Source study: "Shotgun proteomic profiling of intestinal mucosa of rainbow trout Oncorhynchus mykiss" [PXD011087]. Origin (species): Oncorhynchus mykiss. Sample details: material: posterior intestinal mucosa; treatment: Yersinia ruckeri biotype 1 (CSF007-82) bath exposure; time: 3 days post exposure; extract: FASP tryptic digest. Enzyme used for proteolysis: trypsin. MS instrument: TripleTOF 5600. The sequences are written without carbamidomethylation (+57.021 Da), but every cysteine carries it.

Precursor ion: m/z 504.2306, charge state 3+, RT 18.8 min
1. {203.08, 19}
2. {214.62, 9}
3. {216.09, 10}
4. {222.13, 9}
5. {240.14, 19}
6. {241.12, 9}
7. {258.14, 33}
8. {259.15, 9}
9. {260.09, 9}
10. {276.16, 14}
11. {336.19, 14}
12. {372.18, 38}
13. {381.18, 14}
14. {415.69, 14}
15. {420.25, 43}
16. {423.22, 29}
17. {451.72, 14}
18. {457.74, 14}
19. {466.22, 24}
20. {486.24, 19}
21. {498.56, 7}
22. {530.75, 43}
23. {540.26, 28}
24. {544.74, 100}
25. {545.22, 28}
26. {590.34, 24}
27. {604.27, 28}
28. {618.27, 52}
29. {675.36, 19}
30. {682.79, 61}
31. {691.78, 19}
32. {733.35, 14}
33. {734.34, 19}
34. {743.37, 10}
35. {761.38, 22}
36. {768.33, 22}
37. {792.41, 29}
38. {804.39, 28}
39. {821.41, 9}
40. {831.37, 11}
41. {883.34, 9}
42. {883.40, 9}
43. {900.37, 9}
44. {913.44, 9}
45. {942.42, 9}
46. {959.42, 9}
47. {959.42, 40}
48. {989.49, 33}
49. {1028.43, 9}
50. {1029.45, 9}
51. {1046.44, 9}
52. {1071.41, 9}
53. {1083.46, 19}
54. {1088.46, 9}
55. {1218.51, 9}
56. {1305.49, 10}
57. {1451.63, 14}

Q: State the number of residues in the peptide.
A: 12 residues long.

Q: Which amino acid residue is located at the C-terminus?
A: Lysine [K].

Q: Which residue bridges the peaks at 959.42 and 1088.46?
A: Peak-to-peak difference 129.04; matches glutamate (E), residue mass 129.04.

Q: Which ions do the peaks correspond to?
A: [(214.62, "b3^2+"), (258.14, "y2-H2O"), (276.16, "y2"), (372.18, "b6^2+"), (415.69, "b7^2+"), (423.22, "y3"), (498.56, "p-NH3^3+"), (540.26, "b4-NH3"), (544.74, "b9^2+"), (618.27, "b10^2+"), (682.79, "b11^2+"), (959.42, "b8"), (1083.46, "y9"), (1088.46, "b9"), (1218.51, "b10-NH3")]

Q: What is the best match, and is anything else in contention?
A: RRDEADSEEFEK
Confidence: 99%

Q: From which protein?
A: Caldesmon 1b (GSONMT00008541001, A0A060YIA7), residues 400 to 411 (shared; other genes: 2).